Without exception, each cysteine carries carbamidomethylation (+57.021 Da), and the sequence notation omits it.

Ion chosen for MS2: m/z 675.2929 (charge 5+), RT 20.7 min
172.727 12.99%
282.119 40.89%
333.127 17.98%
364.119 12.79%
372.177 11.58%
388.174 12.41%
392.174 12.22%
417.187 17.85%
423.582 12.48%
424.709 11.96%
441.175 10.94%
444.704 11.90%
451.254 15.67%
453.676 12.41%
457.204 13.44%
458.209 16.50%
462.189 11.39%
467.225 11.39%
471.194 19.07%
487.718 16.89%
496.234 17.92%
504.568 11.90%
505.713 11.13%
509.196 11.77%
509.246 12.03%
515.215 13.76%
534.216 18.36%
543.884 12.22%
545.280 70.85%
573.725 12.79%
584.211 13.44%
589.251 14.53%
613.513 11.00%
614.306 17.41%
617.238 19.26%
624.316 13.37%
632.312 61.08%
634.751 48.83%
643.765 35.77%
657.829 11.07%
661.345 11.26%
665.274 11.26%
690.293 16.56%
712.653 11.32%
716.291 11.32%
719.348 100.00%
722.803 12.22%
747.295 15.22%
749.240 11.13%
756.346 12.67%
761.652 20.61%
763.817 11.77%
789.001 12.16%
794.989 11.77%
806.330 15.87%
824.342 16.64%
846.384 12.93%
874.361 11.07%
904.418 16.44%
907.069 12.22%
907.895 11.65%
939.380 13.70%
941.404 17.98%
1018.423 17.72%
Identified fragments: 545.28 (y(5)), 632.31 (y(6) +S), 719.35 (y(7) +S), 904.42 (y(9) +GQ), 496.23 (y(10)++ +S), 509.25 (y(16)+++), 282.12 (b(3) +GHS), 941.40 (b(9)), 471.19 (b(9)++), 643.77 (b(14)++), 761.65 (b(24)+++), 614.31 (y(6)-H2O), 487.72 (y(10)-NH3++), 462.19 (b(9)-H2O++), 534.22 (b(11)-H2O++), 634.75 (b(14)-H2O++)
What it could be:
#1 GHSSSYGQHGSGSGWSSSNGPHGSVSGQSSGFGHK (fairly high, 85%)
Molecular formula: C139H198N48O52
Precursor error: -1.3 ppm
Protein: Hornerin (HRNR, Q86YZ3)
Taxon: Homo sapiens

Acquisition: The biological source of the sample is Homo sapiens. Experimental condition: strain: FreeStyle 293-F; material: cells; treatment: glucagon (1-29); dose: 1 µM; time: 10 min. Proteins were subjected to digestion with trypsin.